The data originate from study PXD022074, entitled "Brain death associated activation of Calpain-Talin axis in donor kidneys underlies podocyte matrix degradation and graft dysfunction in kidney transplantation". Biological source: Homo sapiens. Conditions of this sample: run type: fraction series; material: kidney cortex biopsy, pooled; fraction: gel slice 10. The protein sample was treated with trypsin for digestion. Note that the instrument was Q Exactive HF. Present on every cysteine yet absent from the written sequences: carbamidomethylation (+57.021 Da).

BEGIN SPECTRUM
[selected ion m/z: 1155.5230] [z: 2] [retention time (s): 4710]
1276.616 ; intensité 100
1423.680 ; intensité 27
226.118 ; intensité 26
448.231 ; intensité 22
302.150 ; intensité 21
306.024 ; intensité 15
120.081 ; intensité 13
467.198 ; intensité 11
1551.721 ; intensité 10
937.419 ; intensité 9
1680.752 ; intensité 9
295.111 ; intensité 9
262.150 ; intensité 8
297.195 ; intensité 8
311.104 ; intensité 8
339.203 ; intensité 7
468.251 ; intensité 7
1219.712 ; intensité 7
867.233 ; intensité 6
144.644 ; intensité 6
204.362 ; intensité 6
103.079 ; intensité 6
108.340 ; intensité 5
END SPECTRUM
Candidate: ATFM[Oxidation]YEQFPELMNMLWSR, 0.90
Modifications: oxidation on M4
Elemental formula: C105H152N24O29S3
Monoisotopic mass: 2309.0319 Da
Mass error: -0.2 ppm
Share of listed intensity explained: 66%
Bonds covered: 6 of 17
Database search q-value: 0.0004
From protein: Clathrin interactor 1 (CLINT1, Q14677)
Protein positions: 50-67
Organism: Homo sapiens
Neutral mass: 2309.031 Da
Order taken from the database: A1-M4, Y5-E6, P9-L15, S17-R18
Peaks accounted for:
m/z 120.081: imm F
m/z 262.150: y2
m/z 295.111: internal FM[Oxidation]
m/z 302.150: b3-H2O
m/z 311.104: internal M[Oxidation]Y
m/z 448.231: y3
m/z 467.198: b4
m/z 1276.616: y10
m/z 1423.680: y11
m/z 1551.721: y12